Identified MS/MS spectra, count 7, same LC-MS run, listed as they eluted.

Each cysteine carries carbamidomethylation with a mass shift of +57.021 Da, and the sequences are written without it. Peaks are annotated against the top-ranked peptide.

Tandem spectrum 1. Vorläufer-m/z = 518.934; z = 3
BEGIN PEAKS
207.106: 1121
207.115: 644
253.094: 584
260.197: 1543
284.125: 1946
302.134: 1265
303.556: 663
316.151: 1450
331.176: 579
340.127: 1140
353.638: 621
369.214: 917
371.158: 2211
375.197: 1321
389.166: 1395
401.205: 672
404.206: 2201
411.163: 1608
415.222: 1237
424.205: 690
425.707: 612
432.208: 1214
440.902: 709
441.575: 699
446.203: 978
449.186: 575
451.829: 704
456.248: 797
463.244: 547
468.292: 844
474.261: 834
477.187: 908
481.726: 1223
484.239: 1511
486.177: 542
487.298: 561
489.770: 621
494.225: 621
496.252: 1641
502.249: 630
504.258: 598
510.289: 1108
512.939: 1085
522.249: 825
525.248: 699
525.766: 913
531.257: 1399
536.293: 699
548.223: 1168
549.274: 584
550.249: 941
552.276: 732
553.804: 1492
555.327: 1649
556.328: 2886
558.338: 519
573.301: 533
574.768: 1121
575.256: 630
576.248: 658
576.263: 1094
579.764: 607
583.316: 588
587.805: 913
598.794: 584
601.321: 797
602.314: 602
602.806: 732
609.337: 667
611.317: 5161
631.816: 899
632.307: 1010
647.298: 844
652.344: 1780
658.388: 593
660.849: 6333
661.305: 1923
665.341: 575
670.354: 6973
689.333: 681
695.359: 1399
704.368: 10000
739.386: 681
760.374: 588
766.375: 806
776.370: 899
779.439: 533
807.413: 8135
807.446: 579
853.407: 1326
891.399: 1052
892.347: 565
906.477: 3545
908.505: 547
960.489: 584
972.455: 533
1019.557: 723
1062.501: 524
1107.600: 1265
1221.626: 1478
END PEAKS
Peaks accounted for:
y(2)+ +LK: 260.197
y(4)+ +HA: 468.292
y(5)+ +S: 555.327
y(6)+ +D: 670.354
y(7)+ +H: 807.413
y(7)++: 404.206
y(8)+ +V: 906.477
y(9)+ +L: 1019.557
y(9)++: 510.289
y(10)++ +S: 553.804
y(11)+ +D: 1221.626
y(11)++: 611.317
y(12)++ +V: 660.849
y(12)+++: 440.902
y(13)++ +S: 704.368
y(6)-H2O+: 652.344
y(11)-H2O++: 602.314
y(11)-NH3++: 602.806
y(13)-H2O++: 695.359
a(2)+: 207.115
p-H2O+++: 512.939
internal-HD: 253.094
internal-SVD-H2O: 284.125
internal-SVD: 302.134
internal-DSL: 316.151
internal-HDS: 340.127
internal-SVDS: 389.166
internal-DSHA: 411.163
internal-VDSL: 415.222
internal-HDSH: 477.187
Rank 1: FSVDSLVHDSHALK
Confidence in the match: firm
Elemental formula: C69H107N19O22
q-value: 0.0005
Stretches of unproven order: H11-A12, L13-K14

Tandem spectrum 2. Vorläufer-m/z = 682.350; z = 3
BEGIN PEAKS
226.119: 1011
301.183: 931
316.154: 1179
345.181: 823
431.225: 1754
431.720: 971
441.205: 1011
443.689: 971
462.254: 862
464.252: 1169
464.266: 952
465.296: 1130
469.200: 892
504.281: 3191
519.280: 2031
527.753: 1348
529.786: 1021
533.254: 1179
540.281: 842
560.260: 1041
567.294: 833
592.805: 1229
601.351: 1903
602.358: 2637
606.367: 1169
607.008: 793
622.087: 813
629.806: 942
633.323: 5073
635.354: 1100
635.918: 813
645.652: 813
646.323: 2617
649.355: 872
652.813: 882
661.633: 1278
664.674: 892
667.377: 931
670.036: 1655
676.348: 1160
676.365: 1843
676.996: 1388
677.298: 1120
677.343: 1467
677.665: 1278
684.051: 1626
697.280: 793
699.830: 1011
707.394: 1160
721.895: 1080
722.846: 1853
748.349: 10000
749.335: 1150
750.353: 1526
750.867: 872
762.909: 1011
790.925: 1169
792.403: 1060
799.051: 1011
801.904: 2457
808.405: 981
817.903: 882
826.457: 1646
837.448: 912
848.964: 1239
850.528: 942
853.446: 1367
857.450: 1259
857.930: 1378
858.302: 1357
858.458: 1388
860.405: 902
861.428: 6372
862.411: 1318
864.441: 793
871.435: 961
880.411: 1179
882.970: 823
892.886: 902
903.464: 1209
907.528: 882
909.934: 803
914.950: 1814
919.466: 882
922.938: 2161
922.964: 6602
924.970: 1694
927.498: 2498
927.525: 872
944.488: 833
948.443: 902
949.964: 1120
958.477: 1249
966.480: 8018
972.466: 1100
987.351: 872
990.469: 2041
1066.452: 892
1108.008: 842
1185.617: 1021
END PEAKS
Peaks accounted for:
y(4)+: 504.281
y(5)+ +E: 633.323
y(6)+ +D: 748.349
y(7)+ +I: 861.428
y(7)++: 431.225
y(8)+ +E: 990.469
y(12)++: 722.846
y(14)++ +IR: 857.450
y(15)++ +M: 922.964
y(16)++ +S: 966.480
b(5)+: 601.351
b(5)++: 301.183
b(7)+ +PQ: 826.457
b(8)+ +T: 927.498
b(8)++: 464.252
b(10)++ +QE: 592.805
b(11)++ +I: 649.355
b(15)++: 871.435
y(8)-H2O+: 972.466
b(9)-H2O++: 519.280
p-H2O+++: 676.348
internal-PQ: 226.119
Rank 1: ISMIRPQTQEIDESIER
Confidence in the match: firm
Elemental formula: C85H145N25O31S
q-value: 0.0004
Stretches of unproven order: I4-R5, P6-Q7, S14-I15, E16-R17

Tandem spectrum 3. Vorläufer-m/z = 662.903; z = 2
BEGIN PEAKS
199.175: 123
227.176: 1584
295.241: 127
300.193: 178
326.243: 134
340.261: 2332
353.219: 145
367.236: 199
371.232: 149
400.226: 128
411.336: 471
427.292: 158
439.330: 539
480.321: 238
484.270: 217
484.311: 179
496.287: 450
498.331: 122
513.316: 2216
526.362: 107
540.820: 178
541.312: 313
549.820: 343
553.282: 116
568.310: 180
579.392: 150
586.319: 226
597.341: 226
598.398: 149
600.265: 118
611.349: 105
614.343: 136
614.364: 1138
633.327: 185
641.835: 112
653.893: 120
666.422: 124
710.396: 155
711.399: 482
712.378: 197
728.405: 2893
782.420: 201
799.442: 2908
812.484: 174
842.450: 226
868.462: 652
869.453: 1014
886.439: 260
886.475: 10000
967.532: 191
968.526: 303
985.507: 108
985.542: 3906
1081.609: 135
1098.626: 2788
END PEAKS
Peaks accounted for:
y(4)+: 513.316
y(5)+ +T: 614.364
y(6)+ +N: 728.405
y(7)+ +A: 799.442
y(7)++: 400.226
y(8)+ +S: 886.475
y(9)+ +V: 985.542
y(10)+ +L: 1098.626
y(10)++: 549.820
b(2)+ +LI: 227.176
b(3)+ +L: 340.261
b(4)+ +V: 439.330
b(5)+ +S: 526.362
b(8)+ +ANT: 812.484
y(4)-NH3+: 496.287
y(5)-NH3+: 597.341
y(6)-H2O+: 710.396
y(7)-NH3+: 782.420
y(8)-H2O+: 868.462
y(8)-NH3+: 869.453
y(9)-H2O+: 967.532
y(9)-NH3+: 968.526
y(9)-H2O++: 484.270
y(10)-NH3+: 1081.609
y(10)-H2O++: 540.820
y(10)-NH3++: 541.312
b(6)-H2O+: 579.392
a(4)+: 411.336
p-H2O++: 653.893
internal-LVS: 300.193
internal-ILV: 326.243
internal-LVSA: 371.232
Rank 1: LILVSANTPQIR
Confidence in the match: firm
Elemental formula: C59H105N17O17
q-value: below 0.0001
Stretches of unproven order: P9-R12

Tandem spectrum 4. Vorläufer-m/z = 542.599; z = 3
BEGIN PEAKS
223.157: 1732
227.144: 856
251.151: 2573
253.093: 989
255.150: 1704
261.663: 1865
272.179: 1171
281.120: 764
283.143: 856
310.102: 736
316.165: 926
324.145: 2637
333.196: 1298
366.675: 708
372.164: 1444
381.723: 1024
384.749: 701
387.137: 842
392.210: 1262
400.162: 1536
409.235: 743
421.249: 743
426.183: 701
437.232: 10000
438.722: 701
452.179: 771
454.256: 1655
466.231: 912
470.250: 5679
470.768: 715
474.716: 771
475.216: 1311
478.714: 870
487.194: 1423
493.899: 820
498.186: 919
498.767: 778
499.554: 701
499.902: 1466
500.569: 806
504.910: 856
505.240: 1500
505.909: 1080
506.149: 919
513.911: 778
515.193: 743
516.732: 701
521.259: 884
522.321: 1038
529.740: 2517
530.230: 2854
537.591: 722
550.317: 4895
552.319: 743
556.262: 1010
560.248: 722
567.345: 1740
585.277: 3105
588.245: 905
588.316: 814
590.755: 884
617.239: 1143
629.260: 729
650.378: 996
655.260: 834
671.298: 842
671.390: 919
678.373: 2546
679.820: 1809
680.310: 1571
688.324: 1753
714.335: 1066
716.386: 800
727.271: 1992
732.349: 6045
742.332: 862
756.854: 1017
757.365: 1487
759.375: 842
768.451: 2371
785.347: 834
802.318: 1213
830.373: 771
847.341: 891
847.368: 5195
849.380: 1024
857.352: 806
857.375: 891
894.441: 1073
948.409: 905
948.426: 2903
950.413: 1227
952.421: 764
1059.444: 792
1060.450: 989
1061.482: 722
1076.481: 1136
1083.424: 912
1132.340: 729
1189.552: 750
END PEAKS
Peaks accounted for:
y(2)+ +WK: 333.196
y(3)+ +H: 470.250
y(4)+ +D: 585.277
y(5)+ +F: 732.349
y(5)++: 366.675
y(6)+ +D: 847.368
y(7)+ +T: 948.426
y(7)++: 474.716
y(8)+ +Q: 1076.481
y(9)+ +L: 1189.552
y(10)++ +W: 688.324
y(11)++ +H: 756.854
b(2)+ +LH: 251.151
b(3)+ +W: 437.232
b(4)+ +L: 550.317
b(5)+ +Q: 678.373
b(7)+ +TD: 894.441
b(8)++ +F: 521.259
y(2)-NH3+: 316.165
y(5)-H2O+: 714.335
y(8)-NH3+: 1059.444
y(8)-H2O++: 529.740
y(8)-NH3++: 530.230
y(10)-NH3++: 679.820
b(7)-H2O++: 438.722
a(2)+: 223.157
a(3)+: 409.235
a(4)+: 522.321
a(5)+: 650.378
internal-DH: 253.093
internal-HW: 324.145
internal-FDH: 400.162
internal-DFDH: 515.193
y(8)-NH3+ 13C: 1060.450
Rank 1: LHWLQTDFDHWK
Confidence in the match: firm
Elemental formula: C78H104N20O19
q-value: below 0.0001
Stretches of unproven order: W11-K12

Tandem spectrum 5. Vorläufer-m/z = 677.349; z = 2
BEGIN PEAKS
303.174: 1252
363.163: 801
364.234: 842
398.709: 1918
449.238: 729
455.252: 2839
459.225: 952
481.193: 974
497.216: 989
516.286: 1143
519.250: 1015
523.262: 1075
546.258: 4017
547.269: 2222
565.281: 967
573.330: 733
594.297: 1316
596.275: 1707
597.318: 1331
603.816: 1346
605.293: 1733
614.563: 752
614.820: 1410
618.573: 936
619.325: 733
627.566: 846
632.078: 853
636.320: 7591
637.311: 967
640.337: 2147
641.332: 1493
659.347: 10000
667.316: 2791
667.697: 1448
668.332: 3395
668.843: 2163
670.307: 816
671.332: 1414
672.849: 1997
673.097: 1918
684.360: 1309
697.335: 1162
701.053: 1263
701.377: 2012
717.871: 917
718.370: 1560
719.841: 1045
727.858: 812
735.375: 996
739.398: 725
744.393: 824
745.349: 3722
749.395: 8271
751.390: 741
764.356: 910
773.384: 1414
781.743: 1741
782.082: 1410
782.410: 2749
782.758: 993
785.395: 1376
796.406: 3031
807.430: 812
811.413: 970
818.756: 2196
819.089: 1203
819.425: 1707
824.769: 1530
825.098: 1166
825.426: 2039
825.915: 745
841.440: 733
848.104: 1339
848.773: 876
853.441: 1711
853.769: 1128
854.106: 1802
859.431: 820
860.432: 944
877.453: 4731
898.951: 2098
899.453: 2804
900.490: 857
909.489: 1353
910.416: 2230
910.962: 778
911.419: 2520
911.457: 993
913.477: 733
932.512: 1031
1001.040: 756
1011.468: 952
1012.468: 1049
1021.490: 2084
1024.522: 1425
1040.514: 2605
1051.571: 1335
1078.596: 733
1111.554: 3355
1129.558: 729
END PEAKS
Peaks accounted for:
y(6)+: 749.395
y(7)+ +Q: 877.453
y(8)+ +Y: 1040.514
y(9)+ +A: 1111.554
b(5)+: 605.293
b(6)+ +I: 718.370
y(4)-H2O+: 547.269
y(7)-NH3+: 860.432
y(10)-H2O++: 603.816
b(4)-H2O+: 459.225
p-H2O++: 668.332
Rank 1: ELAYQIADQFR
Confidence in the match: firm
Elemental formula: C61H92N16O19
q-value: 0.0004
Stretches of unproven order: E1-L2, A7-R11
Another precursor seems to contribute: FSQNQTHLDRDILLDIHLNEQR/4 at m/z 677.10, with b(3)+ 363.163, y(5)+ 659.347, y(6)+ 796.406, y(7)+ 909.489, y(8)+ 1024.522

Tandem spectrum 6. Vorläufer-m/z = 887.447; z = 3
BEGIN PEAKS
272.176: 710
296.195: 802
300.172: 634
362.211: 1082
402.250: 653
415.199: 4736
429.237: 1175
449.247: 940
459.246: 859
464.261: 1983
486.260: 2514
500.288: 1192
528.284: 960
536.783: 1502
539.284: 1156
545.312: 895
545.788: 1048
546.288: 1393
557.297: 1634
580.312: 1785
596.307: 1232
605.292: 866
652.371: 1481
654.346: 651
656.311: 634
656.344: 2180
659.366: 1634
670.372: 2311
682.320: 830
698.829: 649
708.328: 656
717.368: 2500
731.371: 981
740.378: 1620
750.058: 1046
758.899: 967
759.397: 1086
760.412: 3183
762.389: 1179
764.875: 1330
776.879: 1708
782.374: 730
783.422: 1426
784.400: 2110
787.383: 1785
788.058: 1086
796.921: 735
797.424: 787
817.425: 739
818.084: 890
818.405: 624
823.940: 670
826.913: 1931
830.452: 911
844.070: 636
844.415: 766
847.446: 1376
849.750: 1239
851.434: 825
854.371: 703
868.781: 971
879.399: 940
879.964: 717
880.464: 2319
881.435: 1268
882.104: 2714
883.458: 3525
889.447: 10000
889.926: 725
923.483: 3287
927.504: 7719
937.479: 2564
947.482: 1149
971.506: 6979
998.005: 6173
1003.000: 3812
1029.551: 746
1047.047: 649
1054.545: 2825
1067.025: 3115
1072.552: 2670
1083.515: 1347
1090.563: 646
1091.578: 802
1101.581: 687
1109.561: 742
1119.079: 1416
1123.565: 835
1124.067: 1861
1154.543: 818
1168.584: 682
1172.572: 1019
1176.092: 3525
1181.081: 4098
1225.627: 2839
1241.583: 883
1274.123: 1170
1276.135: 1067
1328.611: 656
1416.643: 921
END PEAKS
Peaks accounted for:
y(4)+: 580.312
y(5)+ +H: 717.368
y(6)+ +I: 830.452
y(7)+ +P: 927.504
y(7)++: 464.261
y(8)+ +Y: 1090.563
y(8)++: 545.788
y(9)++ +T: 596.307
y(12)++ +PVE: 758.899
y(14)++ +NK: 879.964
y(15)++ +D: 937.479
y(16)++ +M: 1003.000
y(17)++ +Q: 1067.025
y(18)++ +L: 1123.565
y(19)++ +D: 1181.081
y(20)++ +W: 1274.123
y(20)+++: 849.750
b(2)+ +IW: 300.172
b(3)+ +D: 415.199
b(4)+ +L: 528.284
b(5)+ +Q: 656.344
b(6)+ +M: 787.383
y(8)-H2O+: 1072.552
y(8)-H2O++: 536.783
y(19)-NH3++: 1172.572
b(13)-H2O++: 776.879
a(2)+: 272.176
a(4)+: 500.288
p-H2O+++: 881.435
y(8)++ 13C: 546.288
y(12)++ 13C: 759.397
y(18)++ 13C: 1124.067
Rank 1: IWDLQMDNKPVETYPIHEYLR
Confidence in the match: firm
Elemental formula: C122H182N30O35S
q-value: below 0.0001
Stretches of unproven order: N8-K9, P10-E12, E18-R21

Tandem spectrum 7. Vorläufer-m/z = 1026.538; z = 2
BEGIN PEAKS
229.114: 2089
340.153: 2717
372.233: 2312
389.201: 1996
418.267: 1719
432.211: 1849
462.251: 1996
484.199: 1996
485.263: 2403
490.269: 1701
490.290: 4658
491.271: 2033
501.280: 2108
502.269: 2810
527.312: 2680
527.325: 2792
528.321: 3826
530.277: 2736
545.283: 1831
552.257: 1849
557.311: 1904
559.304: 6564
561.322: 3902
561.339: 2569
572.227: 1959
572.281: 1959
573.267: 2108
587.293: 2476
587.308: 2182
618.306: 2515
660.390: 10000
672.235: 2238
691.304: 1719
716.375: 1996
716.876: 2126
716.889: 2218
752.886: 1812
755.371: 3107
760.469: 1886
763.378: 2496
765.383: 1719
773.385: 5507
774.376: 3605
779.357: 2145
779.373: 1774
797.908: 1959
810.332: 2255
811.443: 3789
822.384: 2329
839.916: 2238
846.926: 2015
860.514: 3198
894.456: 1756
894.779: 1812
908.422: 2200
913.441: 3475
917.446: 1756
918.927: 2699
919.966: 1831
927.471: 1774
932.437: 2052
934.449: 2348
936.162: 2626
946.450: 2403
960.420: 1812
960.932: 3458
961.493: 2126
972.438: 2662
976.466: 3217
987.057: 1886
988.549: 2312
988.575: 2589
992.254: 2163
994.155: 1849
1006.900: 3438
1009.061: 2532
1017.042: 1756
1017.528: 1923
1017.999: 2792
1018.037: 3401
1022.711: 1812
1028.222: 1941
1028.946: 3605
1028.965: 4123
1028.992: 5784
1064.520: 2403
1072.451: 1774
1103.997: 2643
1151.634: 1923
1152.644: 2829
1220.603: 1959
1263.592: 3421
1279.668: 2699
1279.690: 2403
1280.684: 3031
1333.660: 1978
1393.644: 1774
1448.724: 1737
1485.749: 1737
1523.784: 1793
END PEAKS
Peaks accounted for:
y(4)+: 490.290
y(5)+ +A: 561.322
y(6)+ +V: 660.390
y(8)+ +TV: 860.514
y(9)+ +Q: 988.575
y(10)+ +Y: 1151.634
y(11)+ +Q: 1279.690
y(14)++ +VGW: 811.443
b(5)+: 530.277
b(6)+ +G: 587.308
b(7)+ +W: 773.385
b(9)+ +QY: 1064.520
y(12)-NH3+: 1448.724
y(13)-H2O++: 752.886
y(17)-NH3++: 961.493
b(7)-H2O+: 755.371
p-H2O++: 1017.528
p-NH3++: 1018.037
y(11)+ 13C: 1280.684
Rank 1: LSTEVGWQYQTVVATLEK
Confidence in the match: firm
Elemental formula: C93H146N22O30
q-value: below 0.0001
Stretches of unproven order: L1-E4, T11-V12, T15-K18

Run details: Species: Adineta vaga. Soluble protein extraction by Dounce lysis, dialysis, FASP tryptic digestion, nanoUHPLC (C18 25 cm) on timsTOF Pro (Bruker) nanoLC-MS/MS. Sample conditions: material: whole animal soluble protein extract. The protease here was trypsin. Which instrument? timsTOF Pro.